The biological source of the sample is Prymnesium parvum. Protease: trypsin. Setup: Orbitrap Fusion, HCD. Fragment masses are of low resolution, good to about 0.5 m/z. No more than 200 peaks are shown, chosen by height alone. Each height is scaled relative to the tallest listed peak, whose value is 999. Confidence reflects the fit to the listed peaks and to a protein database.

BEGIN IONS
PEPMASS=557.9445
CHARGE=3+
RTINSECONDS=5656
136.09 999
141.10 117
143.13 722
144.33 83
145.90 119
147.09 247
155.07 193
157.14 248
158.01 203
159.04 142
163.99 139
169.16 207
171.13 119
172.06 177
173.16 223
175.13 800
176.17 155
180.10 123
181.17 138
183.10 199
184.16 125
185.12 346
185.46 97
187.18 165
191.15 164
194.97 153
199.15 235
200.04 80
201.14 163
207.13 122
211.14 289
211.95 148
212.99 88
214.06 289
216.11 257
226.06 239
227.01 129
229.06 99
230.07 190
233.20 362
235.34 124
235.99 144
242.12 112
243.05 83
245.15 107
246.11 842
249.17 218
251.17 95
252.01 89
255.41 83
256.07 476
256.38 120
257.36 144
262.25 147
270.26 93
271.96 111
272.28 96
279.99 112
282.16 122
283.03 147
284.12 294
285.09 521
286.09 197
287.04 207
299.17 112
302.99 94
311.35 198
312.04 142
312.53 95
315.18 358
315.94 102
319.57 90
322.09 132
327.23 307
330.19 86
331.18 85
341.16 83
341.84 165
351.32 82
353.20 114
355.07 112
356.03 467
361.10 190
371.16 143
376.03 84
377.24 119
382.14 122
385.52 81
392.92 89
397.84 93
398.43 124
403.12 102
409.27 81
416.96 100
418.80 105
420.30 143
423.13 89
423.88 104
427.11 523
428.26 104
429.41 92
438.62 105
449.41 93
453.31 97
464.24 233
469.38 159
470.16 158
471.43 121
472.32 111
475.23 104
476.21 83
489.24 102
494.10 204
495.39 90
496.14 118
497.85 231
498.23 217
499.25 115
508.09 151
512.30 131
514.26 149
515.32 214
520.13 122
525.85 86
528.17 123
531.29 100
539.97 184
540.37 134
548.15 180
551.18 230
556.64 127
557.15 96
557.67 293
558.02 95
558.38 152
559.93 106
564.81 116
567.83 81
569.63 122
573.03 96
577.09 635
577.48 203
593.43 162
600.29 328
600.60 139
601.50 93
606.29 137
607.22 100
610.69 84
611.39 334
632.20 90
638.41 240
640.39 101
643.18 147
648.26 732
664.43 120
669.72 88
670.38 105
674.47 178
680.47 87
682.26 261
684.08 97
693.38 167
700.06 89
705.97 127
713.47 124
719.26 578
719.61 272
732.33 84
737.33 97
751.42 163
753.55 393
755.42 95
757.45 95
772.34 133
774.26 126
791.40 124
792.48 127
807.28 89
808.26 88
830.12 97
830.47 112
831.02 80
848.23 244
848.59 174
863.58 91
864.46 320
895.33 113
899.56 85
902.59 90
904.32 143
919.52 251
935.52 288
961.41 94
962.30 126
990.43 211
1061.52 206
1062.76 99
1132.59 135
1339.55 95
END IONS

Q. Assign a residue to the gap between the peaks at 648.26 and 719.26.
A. The step is 71.00; alanine (A) has residue mass 71.04 and matches it.

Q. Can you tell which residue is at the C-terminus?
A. Arginine (R).

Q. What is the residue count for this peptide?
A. Residue count: 19.

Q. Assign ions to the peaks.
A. 175.13: y1 +R, 246.11: y2 +A, 361.10: y3 +D, 577.09: y5 +SE, 648.26: y6 +A, 719.26: y7 +A, 848.23: y8 +E, 919.52: y9 +A, 990.43: y10 +A, 1061.52: y11 +A, 531.29: y11 2+, 1132.59: y12 +A, 143.13: b2 +AA, 256.07: b3 +L, 327.23: b4 +A, 469.38: b6 +AA, 540.37: b7 +A, 611.39: b8 +A, 341.84: b9 2+ +A, 753.55: b10 +A

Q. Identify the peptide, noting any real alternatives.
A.
- AALAAAAAAAAEAASEDAR	0.99

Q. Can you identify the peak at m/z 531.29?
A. m/z 531.29 is due to y11 2+, that is, the last 11 residues (AAAEAASEDAR), charge 2+.

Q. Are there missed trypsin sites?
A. It has none.

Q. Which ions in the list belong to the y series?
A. y1, y2, y3, y5, y6, y7, y8, y9, y10, y11 and y12.